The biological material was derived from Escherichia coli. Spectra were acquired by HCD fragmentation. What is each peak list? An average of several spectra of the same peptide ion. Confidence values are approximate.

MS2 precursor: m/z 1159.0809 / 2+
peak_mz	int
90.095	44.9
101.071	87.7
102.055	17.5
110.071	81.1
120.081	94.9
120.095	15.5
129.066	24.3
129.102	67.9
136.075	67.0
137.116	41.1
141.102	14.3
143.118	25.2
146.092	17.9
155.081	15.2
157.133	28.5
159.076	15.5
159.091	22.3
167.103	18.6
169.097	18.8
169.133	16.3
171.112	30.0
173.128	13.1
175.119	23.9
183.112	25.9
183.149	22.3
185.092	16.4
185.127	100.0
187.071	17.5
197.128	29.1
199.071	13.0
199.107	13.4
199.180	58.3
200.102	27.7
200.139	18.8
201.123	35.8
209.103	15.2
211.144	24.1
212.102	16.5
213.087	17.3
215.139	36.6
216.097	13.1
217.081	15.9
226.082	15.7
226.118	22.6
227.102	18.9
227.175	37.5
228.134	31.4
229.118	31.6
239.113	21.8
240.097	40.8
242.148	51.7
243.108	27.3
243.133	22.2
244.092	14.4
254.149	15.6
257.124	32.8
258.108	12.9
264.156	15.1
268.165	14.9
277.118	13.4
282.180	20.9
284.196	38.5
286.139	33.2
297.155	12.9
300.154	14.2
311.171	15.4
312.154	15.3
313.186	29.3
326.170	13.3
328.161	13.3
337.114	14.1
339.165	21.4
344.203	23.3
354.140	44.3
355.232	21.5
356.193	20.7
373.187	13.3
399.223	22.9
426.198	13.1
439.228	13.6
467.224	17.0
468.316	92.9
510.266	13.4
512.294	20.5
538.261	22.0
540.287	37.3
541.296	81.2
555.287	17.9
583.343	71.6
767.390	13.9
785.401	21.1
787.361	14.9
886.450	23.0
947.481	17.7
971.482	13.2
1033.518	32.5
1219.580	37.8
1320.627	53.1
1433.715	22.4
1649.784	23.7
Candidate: LAQQNLSEITGEFTSDDLLGR[Label:13C(6)15N(4)]
Confidence in the match: high, 99%
Also possible: none close
Formula: C92[13C]6H159N23[15N]4O37
Matched intensity: 34%
Bond coverage: 14 of 20
Taxon: Escherichia coli
Order not shown by the fragments: L1-A2, Q4-N5, S7-E8, G11-E12, S15-D16, G20-R21
What each peak is: 101.07 immonium Q | 102.06 immonium E | 120.08 immonium F | 157.13 a2 | 185.13 b2 | 242.15 y2 | 284.20 internal LLG | 313.19 b3 | 328.16 internal AQQ | 355.23 y3 | 356.19 internal QNL | 399.22 internal DLLG | 468.32 y4 | 538.26 b5-NH3 | 555.29 b5 | 583.34 y5 | 767.39 y7-H2O | 785.40 y7 | 886.45 y8 | 1033.52 y9 | 1219.58 y11 | 1320.63 y12 | 1433.72 y13 | 1649.78 y15